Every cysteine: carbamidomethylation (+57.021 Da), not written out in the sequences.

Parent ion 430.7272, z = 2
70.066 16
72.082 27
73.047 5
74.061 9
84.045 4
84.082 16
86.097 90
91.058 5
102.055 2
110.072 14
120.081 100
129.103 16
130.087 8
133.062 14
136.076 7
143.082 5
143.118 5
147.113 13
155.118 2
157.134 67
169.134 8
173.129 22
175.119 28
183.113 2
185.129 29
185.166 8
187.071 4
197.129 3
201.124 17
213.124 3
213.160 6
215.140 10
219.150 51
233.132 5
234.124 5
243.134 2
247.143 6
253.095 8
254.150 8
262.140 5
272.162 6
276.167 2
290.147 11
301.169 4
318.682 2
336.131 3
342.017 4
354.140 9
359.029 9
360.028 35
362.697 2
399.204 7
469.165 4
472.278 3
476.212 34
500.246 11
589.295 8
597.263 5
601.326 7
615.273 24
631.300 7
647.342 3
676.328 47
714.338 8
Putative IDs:
- ALSLGEDR - high
Chemical formula: C35H61N11O14; Taxon: Sordaria macrospora; Termini: one end was not made by the enzyme
Fragment annotation: 84.045 E-H2O immonium | 86.097 L/I immonium | 102.055 E immonium | 157.134 a2 | 175.119 y1 | 185.129 b2 | 254.150 b3-H2O | 272.162 b3 | 290.147 y2 | 476.212 y4 | 589.295 y5 | 676.328 y6

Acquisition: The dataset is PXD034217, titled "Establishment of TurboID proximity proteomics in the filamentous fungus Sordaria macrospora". Taxonomy: Sordaria macrospora. Sample conditions: material: mycelium; medium: Sordaria Westergaard's medium with 50 nM biotin and 40 mg/L arginine; time: 4 days growth; treatment: biotin boost 10 µM, 30 min; extract: biotin affinity purification (Strep-Tactin). The digesting enzyme was trypsin. MS used: Q Exactive HF. Note that fragments of known charge are reported as if singly charged.